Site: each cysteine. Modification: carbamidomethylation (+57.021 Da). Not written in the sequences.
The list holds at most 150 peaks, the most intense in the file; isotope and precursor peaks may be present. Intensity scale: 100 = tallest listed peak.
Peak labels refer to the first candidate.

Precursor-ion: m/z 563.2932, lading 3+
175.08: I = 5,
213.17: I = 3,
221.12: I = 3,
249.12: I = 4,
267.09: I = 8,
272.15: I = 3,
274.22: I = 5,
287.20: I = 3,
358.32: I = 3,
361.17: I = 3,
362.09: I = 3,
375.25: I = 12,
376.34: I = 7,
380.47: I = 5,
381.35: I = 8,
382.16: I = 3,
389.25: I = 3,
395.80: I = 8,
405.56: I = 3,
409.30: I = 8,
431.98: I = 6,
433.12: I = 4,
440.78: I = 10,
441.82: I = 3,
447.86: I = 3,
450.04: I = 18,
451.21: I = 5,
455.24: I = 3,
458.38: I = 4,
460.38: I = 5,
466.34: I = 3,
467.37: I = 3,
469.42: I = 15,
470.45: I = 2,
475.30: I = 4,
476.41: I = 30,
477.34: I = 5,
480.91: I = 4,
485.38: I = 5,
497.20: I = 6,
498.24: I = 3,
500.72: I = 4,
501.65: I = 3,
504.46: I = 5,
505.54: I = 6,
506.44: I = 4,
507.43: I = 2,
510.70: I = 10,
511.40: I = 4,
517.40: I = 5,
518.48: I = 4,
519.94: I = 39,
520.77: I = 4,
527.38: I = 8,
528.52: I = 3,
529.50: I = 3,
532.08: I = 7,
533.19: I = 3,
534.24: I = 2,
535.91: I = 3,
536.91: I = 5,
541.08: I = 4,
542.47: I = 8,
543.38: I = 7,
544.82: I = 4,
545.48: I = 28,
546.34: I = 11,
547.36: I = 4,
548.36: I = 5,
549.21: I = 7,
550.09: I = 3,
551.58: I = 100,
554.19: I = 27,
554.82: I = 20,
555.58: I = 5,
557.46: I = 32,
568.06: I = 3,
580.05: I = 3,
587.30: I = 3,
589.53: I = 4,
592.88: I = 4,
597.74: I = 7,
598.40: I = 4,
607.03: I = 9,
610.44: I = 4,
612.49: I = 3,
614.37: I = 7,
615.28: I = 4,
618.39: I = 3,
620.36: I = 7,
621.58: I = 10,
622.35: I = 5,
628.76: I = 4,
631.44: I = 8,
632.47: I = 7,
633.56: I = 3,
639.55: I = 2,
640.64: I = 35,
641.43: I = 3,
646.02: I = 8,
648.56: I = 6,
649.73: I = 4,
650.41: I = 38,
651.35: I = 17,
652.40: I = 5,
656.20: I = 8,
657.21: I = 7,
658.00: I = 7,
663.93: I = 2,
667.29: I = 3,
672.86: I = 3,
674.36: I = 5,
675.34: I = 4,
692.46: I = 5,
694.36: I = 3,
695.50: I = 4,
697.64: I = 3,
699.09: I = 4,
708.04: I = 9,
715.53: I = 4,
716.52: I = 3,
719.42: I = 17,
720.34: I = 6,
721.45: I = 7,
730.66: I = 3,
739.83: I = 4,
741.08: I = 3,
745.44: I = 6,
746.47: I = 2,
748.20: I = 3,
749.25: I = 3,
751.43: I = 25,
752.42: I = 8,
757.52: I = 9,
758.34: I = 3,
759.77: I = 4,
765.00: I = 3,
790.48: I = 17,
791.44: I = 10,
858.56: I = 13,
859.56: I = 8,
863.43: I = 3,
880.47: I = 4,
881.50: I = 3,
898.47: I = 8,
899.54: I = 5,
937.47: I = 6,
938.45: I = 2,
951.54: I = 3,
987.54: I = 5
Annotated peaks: 274.22 y2+, 375.25 y3+, 476.41 y4+, 650.41 y6+, 751.43 y7+, 898.47 y8+, 450.04 y8++, 287.20 b3+, 620.36 b6+, 719.42 b7+, 790.48 b8+, 395.80 b8++, 937.47 b9+, 469.42 b9++, 519.94 b10++, 607.03 b12++, 708.04 b14++, 757.52 b15++, 440.78 y8-H2O++, 510.70 y14+++ or b10-H2O++, 557.46 parent-H2O+++, 477.34 y4+ M+1, 651.35 y6+ M+1, 720.34 b7+ M+1, 752.42 y7+ M+1, 791.44 b8+ M+1, 899.54 y8+ M+1, 938.45 b9+ M+1
Suggested sequence: TGKFDAVAFTSSTTVR
Match probability: 99%
Alternative assignments: none
Modifications: none
Chemical formula: C74H118N20O25
Theoretical neutral mass: 1686.8577 Da
Mass error: +0.0 ppm

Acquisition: The sample comes from Cutibacterium granulosum DSM 20700. Protease used: trypsin. Note that the data were acquired on Orbitrap Fusion Lumos with CID fragmentation. The fragment scans are low resolution (about ±0.5 m/z).